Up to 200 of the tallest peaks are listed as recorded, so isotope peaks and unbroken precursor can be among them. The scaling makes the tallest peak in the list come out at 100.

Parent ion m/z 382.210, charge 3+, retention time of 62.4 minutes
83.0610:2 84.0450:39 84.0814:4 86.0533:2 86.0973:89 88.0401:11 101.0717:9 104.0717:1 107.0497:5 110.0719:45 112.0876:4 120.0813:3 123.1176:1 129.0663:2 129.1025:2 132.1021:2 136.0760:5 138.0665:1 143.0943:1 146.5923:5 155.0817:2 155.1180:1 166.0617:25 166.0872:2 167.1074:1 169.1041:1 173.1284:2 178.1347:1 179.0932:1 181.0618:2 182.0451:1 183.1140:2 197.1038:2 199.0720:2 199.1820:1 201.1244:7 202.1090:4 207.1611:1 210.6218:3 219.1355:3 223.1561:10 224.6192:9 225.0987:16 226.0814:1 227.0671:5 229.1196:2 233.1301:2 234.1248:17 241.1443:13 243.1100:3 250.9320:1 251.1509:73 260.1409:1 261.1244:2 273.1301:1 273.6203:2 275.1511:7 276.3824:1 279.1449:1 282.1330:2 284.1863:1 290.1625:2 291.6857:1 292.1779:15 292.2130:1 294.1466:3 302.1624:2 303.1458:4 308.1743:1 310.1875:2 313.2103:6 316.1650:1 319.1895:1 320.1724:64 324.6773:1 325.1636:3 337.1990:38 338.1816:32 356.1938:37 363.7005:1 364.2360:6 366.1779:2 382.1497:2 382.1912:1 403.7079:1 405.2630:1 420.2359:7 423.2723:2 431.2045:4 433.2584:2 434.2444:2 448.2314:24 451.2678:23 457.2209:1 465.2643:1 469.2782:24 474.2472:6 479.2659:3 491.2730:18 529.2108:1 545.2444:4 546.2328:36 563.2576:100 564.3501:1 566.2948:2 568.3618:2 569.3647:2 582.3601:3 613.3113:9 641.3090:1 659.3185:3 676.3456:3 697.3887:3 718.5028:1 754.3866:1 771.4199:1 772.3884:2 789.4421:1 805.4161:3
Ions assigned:
563.2576	b4
86.0973	imm L/I
251.1509	int. IH
320.1724	b2
110.0719	imm H
84.0450	imm Q-NH3
356.1938	y3
546.2328	b4-NH3
338.1816	y3-H2O
469.2782	y4
448.2314	b3
451.2678	y4-H2O
225.0987	int. HS
292.1779	a2
88.0401	imm D
223.1561	int. IH-CO
101.0717	imm Q
224.6192	b3^2+
201.1244	y2-H2O
420.2359	a3
364.2360	int. IIH
136.0760	imm Y
112.0876	imm R-NH3
431.2045	b3-NH3
545.2444	b4-H2O
303.1458	b2-NH3
676.3456	b5
479.2659	int. DIIH
219.1355	y2
582.3601	y5
697.3887	y6
659.3185	b5-NH3
229.1196	int. DI
302.1624	b2-H2O
273.6203	b4-NH3^2+
282.1330	b4^2+
132.1021	y1
197.1038	int. HS-CO
771.4199	b6-H2O
564.3501	y5-H2O
273.1301	b4-H2O^2+
291.6857	y5^2+
ID: RYQDIIHSI [very high, 99%]
PTMs: none
Elemental formula: C51H81N15O15
Intensity explained: 74%
Backbone bonds with an ion: 7 of 8
Source protein: Tyrosine-protein kinase BAZ1B (BAZ1B, Q9UIG0)
Species: Homo sapiens
Residues whose order the peaks leave open: R1-Y2

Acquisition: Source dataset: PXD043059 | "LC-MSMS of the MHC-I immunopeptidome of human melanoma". Organism: Homo sapiens. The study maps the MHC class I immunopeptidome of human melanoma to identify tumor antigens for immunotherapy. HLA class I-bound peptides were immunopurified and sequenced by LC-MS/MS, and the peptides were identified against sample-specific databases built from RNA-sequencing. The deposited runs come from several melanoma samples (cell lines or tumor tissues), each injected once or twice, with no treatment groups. The sample: extract: MHC class I immunoprecipitated peptides. Protease treatment was omitted before the peptides were measured. Acquired on orbitrap.